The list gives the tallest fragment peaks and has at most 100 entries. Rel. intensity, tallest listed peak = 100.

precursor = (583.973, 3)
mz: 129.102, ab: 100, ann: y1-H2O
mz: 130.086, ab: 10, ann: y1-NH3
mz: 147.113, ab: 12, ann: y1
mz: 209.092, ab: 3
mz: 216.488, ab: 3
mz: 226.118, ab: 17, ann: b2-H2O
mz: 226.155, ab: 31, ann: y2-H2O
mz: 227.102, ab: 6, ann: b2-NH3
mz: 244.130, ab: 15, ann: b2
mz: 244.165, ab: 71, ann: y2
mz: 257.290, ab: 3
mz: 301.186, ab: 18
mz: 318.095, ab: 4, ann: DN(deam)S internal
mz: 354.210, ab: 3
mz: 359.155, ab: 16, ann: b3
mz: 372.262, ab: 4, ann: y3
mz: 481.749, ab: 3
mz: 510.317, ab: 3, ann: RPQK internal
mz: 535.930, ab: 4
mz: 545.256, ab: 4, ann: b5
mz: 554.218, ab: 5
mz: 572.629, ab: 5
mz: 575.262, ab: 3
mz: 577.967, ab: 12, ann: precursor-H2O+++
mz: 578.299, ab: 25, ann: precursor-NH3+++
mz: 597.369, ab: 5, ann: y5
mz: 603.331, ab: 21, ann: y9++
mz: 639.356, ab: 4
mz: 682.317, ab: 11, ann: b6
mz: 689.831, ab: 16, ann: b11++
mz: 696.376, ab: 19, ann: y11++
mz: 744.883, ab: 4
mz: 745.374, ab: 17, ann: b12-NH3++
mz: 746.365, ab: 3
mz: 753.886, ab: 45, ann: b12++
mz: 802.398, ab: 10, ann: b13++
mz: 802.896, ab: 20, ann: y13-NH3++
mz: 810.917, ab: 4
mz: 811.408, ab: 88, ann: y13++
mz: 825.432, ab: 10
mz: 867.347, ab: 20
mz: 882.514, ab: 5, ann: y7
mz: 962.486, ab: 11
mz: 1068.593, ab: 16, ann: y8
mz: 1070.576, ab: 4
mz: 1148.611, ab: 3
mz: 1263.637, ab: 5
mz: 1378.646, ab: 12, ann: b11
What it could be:
* KDN(deam)SVHWERPQKPK (almost certain)
PTMs: deamidation on N3; Intensity explained: 84%; Bond coverage: 10 of 13; Residues the ladder does not order: S4-V5, E8-R9, P10-Q11

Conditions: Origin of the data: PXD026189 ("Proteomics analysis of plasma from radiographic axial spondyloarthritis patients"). Taxonomy: Homo sapiens. Plasma depleted of six abundant proteins (Hu6 affinity cartridge), short SDS-PAGE migration, single band excised, trypsin digestion, label-free LC-MS/MS on Q Exactive HF. Experimental condition: material: depleted plasma; time: baseline; treatment: none (pre-treatment); clinical group: axial spondyloarthritis, non-responder. The digest was prepared with trypsin. Recorded on Q Exactive HF.